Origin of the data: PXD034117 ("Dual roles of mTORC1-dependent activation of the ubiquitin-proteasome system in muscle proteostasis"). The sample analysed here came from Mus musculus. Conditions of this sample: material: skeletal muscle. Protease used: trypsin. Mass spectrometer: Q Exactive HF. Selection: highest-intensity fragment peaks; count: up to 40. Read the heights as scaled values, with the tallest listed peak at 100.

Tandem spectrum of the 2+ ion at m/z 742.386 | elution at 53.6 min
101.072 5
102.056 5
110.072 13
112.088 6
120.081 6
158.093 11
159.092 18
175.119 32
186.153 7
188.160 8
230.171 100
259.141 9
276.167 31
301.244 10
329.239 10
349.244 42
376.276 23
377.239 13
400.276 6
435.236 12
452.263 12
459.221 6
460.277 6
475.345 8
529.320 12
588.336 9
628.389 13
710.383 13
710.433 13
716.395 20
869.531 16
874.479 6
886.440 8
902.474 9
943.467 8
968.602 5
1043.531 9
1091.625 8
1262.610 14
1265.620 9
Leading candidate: (tmt)-FM(ox)QQWLETR
Conf.: high
Mods: a TMT 6/10/11-plex tag on the N-terminus and oxidation on M2
Calculated monoisotopic mass: 1482.7492 Da
Taxon: Mus musculus
Precursor neutral mass: 1482.757 Da
Order taken from the database: M2-E7
Peak labels:
101.072 5 Imm-Q
102.056 5 Imm-E
110.072 13 n/a
112.088 6 Imm-R-NH3
120.081 6 Imm-F
158.093 11 y1-NH3
159.092 18 Imm-W
175.119 32 y1
186.153 7 n/a
188.160 8 n/a
230.171 100 whole tag
259.141 9 y2-NH3
276.167 31 y2
301.244 10 n/a
329.239 10 n/a
349.244 42 a1
376.276 23 n/a
377.239 13 b1
400.276 6 n/a
435.236 12 n/a
452.263 12 n/a
459.221 6 n/a
460.277 6 b2-CH4SO
475.345 8 n/a
529.320 12 n/a
588.336 9 b3-CH4SO
628.389 13 n/a
710.383 13 parent-CH4SO^2
710.433 13 n/a
716.395 20 b4-CH4SO
869.531 16 n/a
874.479 6 n/a
886.440 8 n/a
902.474 9 b5-CH4SO
943.467 8 y7-NH3
968.602 5 n/a
1043.531 9 y8-CH4SO
1091.625 8 n/a
1262.610 14 n/a
1265.620 9 n/a